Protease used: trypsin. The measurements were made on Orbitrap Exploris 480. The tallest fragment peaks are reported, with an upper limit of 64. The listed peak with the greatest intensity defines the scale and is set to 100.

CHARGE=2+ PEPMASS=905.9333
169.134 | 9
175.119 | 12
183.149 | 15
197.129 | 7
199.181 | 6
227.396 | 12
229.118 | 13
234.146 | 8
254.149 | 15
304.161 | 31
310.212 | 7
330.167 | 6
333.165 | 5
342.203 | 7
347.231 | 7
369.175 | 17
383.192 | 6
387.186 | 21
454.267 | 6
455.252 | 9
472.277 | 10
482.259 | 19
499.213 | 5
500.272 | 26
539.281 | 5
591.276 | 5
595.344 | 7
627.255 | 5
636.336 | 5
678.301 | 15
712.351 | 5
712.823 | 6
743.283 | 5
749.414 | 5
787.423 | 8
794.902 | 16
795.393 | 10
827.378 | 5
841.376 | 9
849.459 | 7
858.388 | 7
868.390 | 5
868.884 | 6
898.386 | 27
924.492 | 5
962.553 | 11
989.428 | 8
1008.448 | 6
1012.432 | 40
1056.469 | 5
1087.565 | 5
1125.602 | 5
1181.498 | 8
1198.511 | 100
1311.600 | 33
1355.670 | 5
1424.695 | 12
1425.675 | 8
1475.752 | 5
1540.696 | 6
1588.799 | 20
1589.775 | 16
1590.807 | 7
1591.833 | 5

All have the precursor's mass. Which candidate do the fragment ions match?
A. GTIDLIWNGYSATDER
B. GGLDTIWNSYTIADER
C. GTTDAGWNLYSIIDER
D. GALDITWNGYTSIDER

A, i.e. GTIDLIWNGYSATDER. Tally of matched b and y ions: 12 for A, 2 for B, 2 for C and 2 for D.

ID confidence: very strong
Explained peaks: 175.119 y1, 229.118 int. ID, 254.149 b3-18, 304.161 y2, 330.167 int. TID, 342.203 int. IDL, 369.175 b4-18, 387.186 b4, 472.277 a5, 482.259 b5-18, 500.272 b5, 591.276 y5, 595.344 b6-18, 678.301 y6, 841.376 y7, 898.386 y8, 1012.432 y9, 1181.498 y10-17, 1198.511 y10, 1311.600 y11, 1424.695 y12